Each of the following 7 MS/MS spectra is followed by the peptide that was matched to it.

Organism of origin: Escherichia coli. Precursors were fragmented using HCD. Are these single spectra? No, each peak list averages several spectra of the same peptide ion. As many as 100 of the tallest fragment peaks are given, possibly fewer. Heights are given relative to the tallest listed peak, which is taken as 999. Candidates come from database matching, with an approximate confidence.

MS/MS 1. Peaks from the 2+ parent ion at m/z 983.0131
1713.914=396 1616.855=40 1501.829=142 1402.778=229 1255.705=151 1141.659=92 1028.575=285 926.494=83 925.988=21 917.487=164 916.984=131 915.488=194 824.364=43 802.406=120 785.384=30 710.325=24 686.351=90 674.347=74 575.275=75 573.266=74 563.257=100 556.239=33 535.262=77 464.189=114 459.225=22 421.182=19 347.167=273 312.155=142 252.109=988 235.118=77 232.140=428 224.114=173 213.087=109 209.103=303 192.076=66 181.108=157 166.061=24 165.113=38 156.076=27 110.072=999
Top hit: [Carbamyl]-AHPDVFNILLQVLDDGR
Certainty: 99%
Monoisotopic mass: 1964.0116 Da
Bond coverage: 14 of 16
Organism: Escherichia coli
Stretches of unproven order: L13-D14, G16-R17
Assignments:
* 110.072 = imm(H)
* 213.087 = internal-PD
* 224.114 = a2
* 232.140 = y2
* 235.118 = internal-HP
* 252.109 = b2
* 312.155 = internal-PDV
* 347.167 = y3
* 459.225 = internal-PDVF
* 464.189 = b4
* 535.262 = a5
* 563.257 = b5
* 573.266 = internal-PDVFN
* 575.275 = y5
* 674.347 = y6
* 686.351 = internal-PDVFNI
* 710.325 = b6
* 785.384 = y7-NH3
* 802.406 = y7
* 824.364 = b7
* 915.488 = y8
* 916.984 = y16-H2O++
* 917.487 = y16-NH3++
* 925.988 = y16++
* 1028.575 = y9
* 1141.659 = y10
* 1255.705 = y11
* 1402.778 = y12
* 1501.829 = y13
* 1616.855 = y14
* 1713.914 = y15

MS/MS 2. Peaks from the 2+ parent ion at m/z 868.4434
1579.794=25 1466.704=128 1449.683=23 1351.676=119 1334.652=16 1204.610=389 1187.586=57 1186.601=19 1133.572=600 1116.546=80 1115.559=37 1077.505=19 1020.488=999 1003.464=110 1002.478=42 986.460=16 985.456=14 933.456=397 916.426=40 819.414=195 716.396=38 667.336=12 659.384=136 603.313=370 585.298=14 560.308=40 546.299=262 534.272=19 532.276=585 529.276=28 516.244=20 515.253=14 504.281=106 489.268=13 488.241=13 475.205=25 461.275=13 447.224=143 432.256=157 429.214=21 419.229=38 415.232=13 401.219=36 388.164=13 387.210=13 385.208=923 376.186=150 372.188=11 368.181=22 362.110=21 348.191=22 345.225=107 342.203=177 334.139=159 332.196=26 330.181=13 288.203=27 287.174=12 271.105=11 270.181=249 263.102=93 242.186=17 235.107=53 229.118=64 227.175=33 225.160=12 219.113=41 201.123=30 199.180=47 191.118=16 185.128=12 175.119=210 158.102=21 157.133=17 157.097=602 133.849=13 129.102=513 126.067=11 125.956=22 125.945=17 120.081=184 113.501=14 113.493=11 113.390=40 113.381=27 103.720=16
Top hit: [Carbamyl]-IIDFALSNC[Carbamidomethyl]INSGIR
Certainty: 99%
Monoisotopic mass: 1734.8723 Da
Bond coverage: 14 of 14
Organism: Escherichia coli
Stretches of unproven order: none
Assignments:
* 120.081 = imm(F)
* 129.102 = a1
* 157.097 = b1
* 157.133 = internal-AL-CO
* 158.102 = b1 M+1
* 175.119 = y1
* 185.128 = internal-AL
* 191.118 = internal-FA-CO
* 201.123 = internal-LS
* 219.113 = internal-FA
* 229.118 = internal-ID
* 235.107 = internal-DF-CO
* 242.186 = a2
* 263.102 = internal-DF
* 270.181 = b2
* 288.203 = y2
* 332.196 = internal-FAL
* 334.139 = internal-DFA
* 345.225 = y3
* 362.110 = internal-SNC[Carbamidomethyl]
* 372.188 = internal-INSG
* 376.186 = internal-IDF
* 385.208 = b3
* 388.164 = internal-NC[Carbamidomethyl]I
* 415.232 = y4-NH3
* 419.229 = internal-FALS
* 432.256 = y4
* 447.224 = internal-IDFA
* 504.281 = a4
* 529.276 = y5-NH3
* 532.276 = b4
* 546.299 = y5
* 585.298 = b5-H2O
* 603.313 = b5
* 659.384 = y6
* 667.336 = y12-H2O++
* 716.396 = b6
* 819.414 = y7
* 916.426 = y8-NH3
* 933.456 = y8
* 1002.478 = y9-H2O
* 1003.464 = y9-NH3
* 1020.488 = y9
* 1077.505 = b9
* 1115.559 = y10-H2O
* 1116.546 = y10-NH3
* 1133.572 = y10
* 1186.601 = y11-H2O
* 1187.586 = y11-NH3
* 1204.610 = y11
* 1334.652 = y12-NH3
* 1351.676 = y12
* 1449.683 = y13-NH3
* 1466.704 = y13
* 1579.794 = y14

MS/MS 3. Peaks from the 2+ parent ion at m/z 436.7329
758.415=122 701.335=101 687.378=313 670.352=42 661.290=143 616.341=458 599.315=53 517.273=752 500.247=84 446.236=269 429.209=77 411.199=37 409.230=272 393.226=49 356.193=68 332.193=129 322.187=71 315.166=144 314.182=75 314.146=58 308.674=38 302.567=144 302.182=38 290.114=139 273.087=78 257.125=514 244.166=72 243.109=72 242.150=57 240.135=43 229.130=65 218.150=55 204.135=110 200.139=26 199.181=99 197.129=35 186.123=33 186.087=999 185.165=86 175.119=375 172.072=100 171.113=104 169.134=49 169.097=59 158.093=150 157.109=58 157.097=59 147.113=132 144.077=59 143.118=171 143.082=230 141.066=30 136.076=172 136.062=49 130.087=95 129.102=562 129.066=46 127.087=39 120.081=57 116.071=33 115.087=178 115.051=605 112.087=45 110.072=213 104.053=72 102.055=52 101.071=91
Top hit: [Carbamyl]-AAAVANQGK
Certainty: 99%
Monoisotopic mass: 871.4512 Da
Bond coverage: 8 of 8
Organism: Escherichia coli
Stretches of unproven order: none
Assignments:
* 101.071 = imm(Q)
* 115.051 = b1
* 115.087 = internal-AA-CO
* 129.102 = y1-H2O
* 130.087 = y1-NH3
* 143.082 = internal-AA
* 143.118 = internal-AV-CO
* 147.113 = y1
* 158.093 = a2
* 171.113 = internal-AV
* 186.087 = b2
* 186.123 = y2-H2O
* 204.135 = y2
* 229.130 = a3
* 242.150 = internal-AAV
* 243.109 = internal-NQ
* 257.125 = b3
* 308.674 = y6++
* 314.146 = internal-ANQ
* 314.182 = y3-H2O
* 315.166 = y3-NH3
* 332.193 = y3
* 356.193 = b4
* 429.209 = y4-NH3
* 446.236 = y4
* 500.247 = y5-NH3
* 517.273 = y5
* 599.315 = y6-NH3
* 616.341 = y6
* 670.352 = y7-NH3
* 687.378 = y7
* 758.415 = y8

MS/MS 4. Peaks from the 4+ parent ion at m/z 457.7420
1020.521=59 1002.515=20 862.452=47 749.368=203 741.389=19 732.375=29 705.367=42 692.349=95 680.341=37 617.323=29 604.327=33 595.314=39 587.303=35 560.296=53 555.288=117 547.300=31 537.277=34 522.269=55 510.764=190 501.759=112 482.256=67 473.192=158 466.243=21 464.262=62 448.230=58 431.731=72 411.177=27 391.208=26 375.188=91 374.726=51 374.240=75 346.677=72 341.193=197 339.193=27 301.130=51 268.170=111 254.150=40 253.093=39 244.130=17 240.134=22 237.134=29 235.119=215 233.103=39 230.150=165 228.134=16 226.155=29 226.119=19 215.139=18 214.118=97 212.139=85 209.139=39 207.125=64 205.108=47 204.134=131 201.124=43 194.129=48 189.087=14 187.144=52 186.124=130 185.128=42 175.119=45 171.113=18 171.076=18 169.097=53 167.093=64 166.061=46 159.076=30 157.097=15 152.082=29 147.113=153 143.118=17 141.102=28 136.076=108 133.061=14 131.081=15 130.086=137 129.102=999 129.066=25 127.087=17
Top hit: TKPHV[Dioxidation]NVGTIGHVDHGK
Certainty: 99%
Monoisotopic mass: 1826.9387 Da
Bond coverage: 13 of 16
Stretches of unproven order: T1-K2, P3-H4, V13-D14
Assignments:
* 129.102 = y1-H2O
* 130.086 = y1-NH3
* 147.113 = y1
* 186.124 = y2-H2O
* 204.134 = y2
* 212.139 = b2-H2O
* 230.150 = b2
* 341.193 = y3
* 346.677 = y6++
* 375.188 = y7++
* 431.731 = y8++
* 464.262 = b4
* 482.256 = y9++
* 501.759 = y10-H2O++
* 510.764 = y10++
* 537.277 = y5-H2O
* 555.288 = y5
* 560.296 = y11++
* 595.314 = b5
* 617.323 = y12++
* 692.349 = y6
* 749.368 = y7
* 862.452 = y8
* 1002.515 = y10-H2O
* 1020.521 = y10

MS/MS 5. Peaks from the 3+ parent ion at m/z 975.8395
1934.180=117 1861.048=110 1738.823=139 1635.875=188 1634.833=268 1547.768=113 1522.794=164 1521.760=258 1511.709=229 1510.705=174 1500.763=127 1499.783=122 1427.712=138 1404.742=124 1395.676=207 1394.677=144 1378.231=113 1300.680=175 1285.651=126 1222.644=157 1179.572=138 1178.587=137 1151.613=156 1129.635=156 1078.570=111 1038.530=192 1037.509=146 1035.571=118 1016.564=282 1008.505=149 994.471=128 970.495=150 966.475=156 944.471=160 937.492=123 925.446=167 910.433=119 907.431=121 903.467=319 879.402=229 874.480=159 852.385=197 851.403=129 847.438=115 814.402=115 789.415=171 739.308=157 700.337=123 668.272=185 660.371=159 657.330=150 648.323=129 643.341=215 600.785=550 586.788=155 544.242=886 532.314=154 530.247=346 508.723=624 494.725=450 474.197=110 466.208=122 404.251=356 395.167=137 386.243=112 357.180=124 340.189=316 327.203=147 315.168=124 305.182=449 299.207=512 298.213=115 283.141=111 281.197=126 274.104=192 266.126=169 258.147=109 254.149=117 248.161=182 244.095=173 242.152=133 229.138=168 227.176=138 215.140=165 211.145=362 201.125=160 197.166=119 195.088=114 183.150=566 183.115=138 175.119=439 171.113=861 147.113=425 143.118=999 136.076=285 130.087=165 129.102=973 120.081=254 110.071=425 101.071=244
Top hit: GLGVSGEAEGHALLLGNQALLNEQQVGTK + a sodium ion in place of a proton (+21.982 Da) (site open)
Certainty: 99%
Organism: Escherichia coli
Assignments:
* 101.071 = imm(Q)
* 110.071 = imm(H)
* 129.102 = y1-H2O
* 130.087 = y1-NH3
* 143.118 = a2
* 147.113 = y1
* 171.113 = b2
* 248.161 = y2
* 258.147 = y5-NH3++
* 266.126 = internal-GHA
* 274.104 = internal-SGE
* 298.213 = internal-ALL
* 299.207 = a4
* 305.182 = y3
* 327.203 = b4
* 357.180 = internal-LNE
* 386.243 = y4-H2O
* 404.251 = y4
* 508.723 = b11++
* 532.314 = y5
* 544.242 = b12++
* 600.785 = b13++
* 643.341 = y6-NH3
* 648.323 = b14-H2O++
* 657.330 = b14++
* 660.371 = y6
* 789.415 = y7
* 903.467 = y8
* 1129.635 = y10
* 1378.231 = y27++
* 1499.783 = y14
* 1500.763 = y14 M+1

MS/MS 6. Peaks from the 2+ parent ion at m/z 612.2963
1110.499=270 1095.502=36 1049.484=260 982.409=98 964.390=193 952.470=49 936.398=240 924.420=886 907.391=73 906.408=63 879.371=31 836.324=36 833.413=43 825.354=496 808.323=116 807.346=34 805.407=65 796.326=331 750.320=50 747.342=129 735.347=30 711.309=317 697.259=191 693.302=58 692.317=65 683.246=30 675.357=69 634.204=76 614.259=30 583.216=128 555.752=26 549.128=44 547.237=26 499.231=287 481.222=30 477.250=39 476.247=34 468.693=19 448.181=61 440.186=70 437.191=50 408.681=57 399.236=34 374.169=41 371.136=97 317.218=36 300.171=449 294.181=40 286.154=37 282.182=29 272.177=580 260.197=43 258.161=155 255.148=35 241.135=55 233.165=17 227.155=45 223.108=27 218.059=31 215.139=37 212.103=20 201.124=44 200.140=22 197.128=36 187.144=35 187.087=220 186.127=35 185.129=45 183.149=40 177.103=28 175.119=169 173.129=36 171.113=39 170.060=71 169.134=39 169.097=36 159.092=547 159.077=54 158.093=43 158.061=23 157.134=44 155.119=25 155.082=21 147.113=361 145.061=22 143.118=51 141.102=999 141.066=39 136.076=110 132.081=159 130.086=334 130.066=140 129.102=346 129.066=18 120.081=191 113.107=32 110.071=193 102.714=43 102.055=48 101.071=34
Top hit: LWVNPDC[Carbamidomethyl]GLK + a sodium ion in place of a proton (+21.982 Da) (site open)
Certainty: 99%
Organism: Escherichia coli
Assignments:
* 129.102 = y1-H2O
* 130.086 = y1-NH3
* 143.118 = internal-GL-CO
* 147.113 = y1
* 159.092 = imm(W)
* 171.113 = internal-GL
* 212.103 = internal-NP
* 218.059 = internal-C[Carbamidomethyl]G
* 258.161 = internal-WV-CO
* 260.197 = y2
* 272.177 = a2
* 286.154 = internal-WV
* 300.171 = b2
* 317.218 = y3
* 399.236 = b3
* 448.181 = internal-VNPD[Cation:Na]
* 477.250 = y4
* 547.237 = y9-NH3++
* 555.752 = y9++
* 614.259 = y5
* 693.302 = y6-H2O
* 711.309 = y6
* 747.342 = b6
* 807.346 = y7-H2O
* 808.323 = y7-NH3
* 825.354 = y7
* 906.408 = y8-H2O
* 924.420 = y8
* 936.398 = a8
* 964.390 = b8
* 1110.499 = y9

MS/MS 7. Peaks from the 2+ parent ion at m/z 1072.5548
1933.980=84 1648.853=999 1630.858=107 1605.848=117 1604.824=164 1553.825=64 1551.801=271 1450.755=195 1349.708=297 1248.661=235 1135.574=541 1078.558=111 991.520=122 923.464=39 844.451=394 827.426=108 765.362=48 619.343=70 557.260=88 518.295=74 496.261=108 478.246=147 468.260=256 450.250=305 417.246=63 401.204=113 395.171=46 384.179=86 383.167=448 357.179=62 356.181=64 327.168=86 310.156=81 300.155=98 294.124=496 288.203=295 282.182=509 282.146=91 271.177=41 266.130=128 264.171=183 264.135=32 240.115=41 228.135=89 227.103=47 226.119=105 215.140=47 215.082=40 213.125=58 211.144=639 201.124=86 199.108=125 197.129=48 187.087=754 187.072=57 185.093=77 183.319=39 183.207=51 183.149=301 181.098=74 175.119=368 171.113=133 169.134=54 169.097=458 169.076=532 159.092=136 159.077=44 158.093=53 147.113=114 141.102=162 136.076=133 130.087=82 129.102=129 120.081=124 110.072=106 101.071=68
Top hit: LPAWPT[Formyl]TTIGSFPQTTEIR
Certainty: 85%
Other candidates: [Formyl]-LPAWPTTTIGSFPQTTEIR, 10%
Monoisotopic mass: 2143.0950 Da
Bond coverage: 15 of 18
Organism: Escherichia coli
Stretches of unproven order: L1-P2, P5-T6, P13-Q14
Assignments under the best match:
* 101.071 = imm(Q)
* 120.081 = imm(F)
* 141.102 = internal-PA-CO
* 158.093 = y1-NH3
* 159.092 = imm(W)
* 169.097 = internal-PA
* 171.113 = internal-IG
* 175.119 = y1
* 183.149 = a2
* 197.129 = internal-TI-H2O
* 199.108 = internal-PT[Formyl]-CO
* 211.144 = b2
* 215.140 = internal-TI
* 226.119 = internal-PQ
* 227.103 = internal-PT[Formyl]
* 264.171 = b3-H2O
* 271.177 = y2-NH3
* 282.182 = b3
* 288.203 = y2
* 327.168 = internal-PQT
* 417.246 = y3
* 450.250 = b4-H2O
* 468.260 = b4
* 518.295 = y4
* 557.260 = internal-PQTTE
* 619.343 = y5
* 827.426 = y7-NH3
* 844.451 = y7
* 923.464 = y16-NH3++
* 991.520 = y8
* 1078.558 = y9
* 1135.574 = y10
* 1248.661 = y11
* 1349.708 = y12
* 1450.755 = y13
* 1933.980 = y17